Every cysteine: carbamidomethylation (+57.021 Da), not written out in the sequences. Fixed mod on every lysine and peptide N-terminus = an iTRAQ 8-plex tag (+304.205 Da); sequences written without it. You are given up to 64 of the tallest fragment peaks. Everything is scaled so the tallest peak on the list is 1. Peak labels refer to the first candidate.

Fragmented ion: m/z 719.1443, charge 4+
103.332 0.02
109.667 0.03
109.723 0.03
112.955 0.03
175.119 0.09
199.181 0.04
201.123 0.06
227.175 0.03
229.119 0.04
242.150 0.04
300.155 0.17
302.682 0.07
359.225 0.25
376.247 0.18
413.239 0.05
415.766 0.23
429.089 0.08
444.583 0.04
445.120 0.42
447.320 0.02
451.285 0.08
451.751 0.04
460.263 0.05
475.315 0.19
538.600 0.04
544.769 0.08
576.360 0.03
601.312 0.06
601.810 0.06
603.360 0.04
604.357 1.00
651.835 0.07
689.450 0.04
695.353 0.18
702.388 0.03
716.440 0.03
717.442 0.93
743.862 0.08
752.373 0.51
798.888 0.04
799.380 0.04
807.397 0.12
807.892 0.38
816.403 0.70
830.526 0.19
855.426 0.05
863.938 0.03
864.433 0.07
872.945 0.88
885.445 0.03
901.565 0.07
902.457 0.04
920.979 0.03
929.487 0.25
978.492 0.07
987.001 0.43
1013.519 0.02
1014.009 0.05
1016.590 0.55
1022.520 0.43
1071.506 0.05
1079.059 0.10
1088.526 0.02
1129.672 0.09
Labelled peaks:
- 175.12: y1
- 460.26: y3
- 702.39: y5
- 902.46: y7
- 1088.53: y9
- 544.77: y9(2+)
- 601.31: y10(2+)
- 651.84: y11(2+)
- 695.35: y12(2+)
- 752.37: y13(2+)
- 816.40: y14(2+)
- 872.95: y15(2+)
- 929.49: y16(2+)
- 987.00: y17(2+)
- 1022.52: y18(2+)
- 1079.06: y19(2+)
- 376.25: b1
- 475.32: b2
- 604.36: b3
- 717.44: b4
- 830.53: b5
- 901.57: b6
- 1016.59: b7
- 1129.67: b8
- 885.45: y7-17
- 1071.51: y9-17
- 743.86: y13-17(2+)
- 807.40: y14-18(2+)
- 807.89: y14-17(2+)
- 863.94: y15-18(2+)
- 864.43: y15-17(2+)
- 920.98: y16-17(2+)
- 978.49: y17-17(2+)
- 1014.01: y18-17(2+)
- 447.32: a2
- 576.36: a3
- 689.45: a4
- 199.18: IL-28 internal
- 201.12: VE-28 internal
- 227.18: IL internal
- 229.12: VE internal
- 242.15: IQ internal
- 300.16: LAD internal
- 413.24: ILAD internal
- 601.81: y10(2+) isotope
Top candidate: AVEILADIIQNSTLGEAEIERER
Certainty: very high, 99%
Mods: only the fixed ones
Formula: C116[13C]7H209N34[15N]O43
Calculated mass: 2872.5449 Da
Error: +1.1 ppm
Intensity explained: 84%
Bonds covered: 18 of 22
Source protein: Mitochondrial-processing peptidase subunit beta (Pmpcb, Q03346)
Residues: 153-175

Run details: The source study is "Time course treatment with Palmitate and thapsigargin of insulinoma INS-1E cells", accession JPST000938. Species: Rattus rattus. Protein digestion was performed with trypsin. Peptides were fragmented with HCD and the spectra were recorded on LTQ Orbitrap Velos.